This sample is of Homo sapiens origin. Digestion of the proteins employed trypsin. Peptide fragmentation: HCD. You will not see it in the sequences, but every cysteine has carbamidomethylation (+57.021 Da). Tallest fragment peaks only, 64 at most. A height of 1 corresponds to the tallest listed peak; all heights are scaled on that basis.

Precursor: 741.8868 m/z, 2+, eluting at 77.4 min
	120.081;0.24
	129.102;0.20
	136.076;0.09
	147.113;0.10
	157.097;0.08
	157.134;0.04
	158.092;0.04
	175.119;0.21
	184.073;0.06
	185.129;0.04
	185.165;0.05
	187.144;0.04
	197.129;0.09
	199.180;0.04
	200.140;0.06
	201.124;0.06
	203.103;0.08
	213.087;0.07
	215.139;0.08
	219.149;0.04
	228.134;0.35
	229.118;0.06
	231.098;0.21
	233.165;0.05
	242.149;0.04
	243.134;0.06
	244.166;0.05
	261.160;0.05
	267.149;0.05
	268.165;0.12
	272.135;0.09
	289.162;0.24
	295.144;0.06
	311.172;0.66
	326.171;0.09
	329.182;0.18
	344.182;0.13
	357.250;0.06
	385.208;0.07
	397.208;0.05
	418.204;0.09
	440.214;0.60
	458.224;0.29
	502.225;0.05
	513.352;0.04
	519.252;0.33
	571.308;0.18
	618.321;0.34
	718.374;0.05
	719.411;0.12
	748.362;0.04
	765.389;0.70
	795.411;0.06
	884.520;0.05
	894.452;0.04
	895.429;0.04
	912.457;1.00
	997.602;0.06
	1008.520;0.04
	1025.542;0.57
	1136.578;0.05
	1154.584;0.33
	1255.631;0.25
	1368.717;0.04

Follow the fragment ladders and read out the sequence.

Precursor m/z 741.8868 at 2+ works out to 1481.759 Da neutral mass.

y ladder from the C-terminus, baseline water + proton = 19.018:
y1 175.119: +156.101 = R
y2 289.162: +114.043 = N
y3 418.204: +129.042 = E
y4 519.252: +101.048 = T
y5 618.321: +99.069 = V
y6 765.389: +147.068 = F
y7 912.457: +147.068 = F
y8 1025.542: +113.085 = L/I
y9 1154.584: +129.042 = E
y10 1255.631: +101.047 = T
y11 1368.717: +113.086 = L/I
Gap between the last y ion and the whole peptide (MH+): 114.05 = a mass that would fit N, or G + G

The b ions, taken from the N-terminus, build up from a proton (1.007):
b2 228.134: +227.127 = a gap that fits A + R, or L/I + N, or Q + V (order open)
b3 329.182: +101.048 = T
b4 458.224: +129.042 = E
b5 571.308: +113.084 = L/I
b6 718.374: +147.066 = F

That gives {114.05}LTELFFVTENR; these steps do not settle the rest. Any L could be I.

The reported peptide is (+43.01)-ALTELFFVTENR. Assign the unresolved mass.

(+43.01)-A accounts for the 114.05 gap (calc. 114.043).
Calculated mass 1481.751 Da; observed 1481.759 Da.

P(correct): 0.99
Identified fragments: 175.119 -> y1+; 289.162 -> y2+; 418.204 -> y3+; 519.252 -> y4+; 618.321 -> y5+; 765.389 -> y6+; 912.457 -> y7+; 1025.542 -> y8+; 1154.584 -> y9+; 1255.631 -> y10+; 1368.717 -> y11+; 228.134 -> b2+; 329.182 -> b3+; 458.224 -> b4+; 571.308 -> b5+; 718.374 -> b6+; 158.092 -> y1-NH3+; 272.135 -> y2-NH3+; 502.225 -> y4-NH3+; 748.362 -> y6-NH3+; 894.452 -> y7-H2O+; 895.429 -> y7-NH3+; 1008.520 -> y8-NH3+; 1136.578 -> y9-H2O+; 311.172 -> b3-H2O+; 440.214 -> b4-H2O+; 200.140 -> a2+; 187.144 -> int. LT-CO; 197.129 -> int. LT-H2O; 201.124 -> int. VT; 203.103 -> int. TE-CO; 213.087 -> int. TE-H2O; 215.139 -> int. LT; 231.098 -> int. TE; 233.165 -> int. LF-CO; 243.134 -> int. EL; 261.160 -> int. LF; 267.149 -> int. FF-CO; 295.144 -> int. FF; 326.171 -> int. LTE-H2O; 344.182 -> int. LTE; 120.081 -> immonium F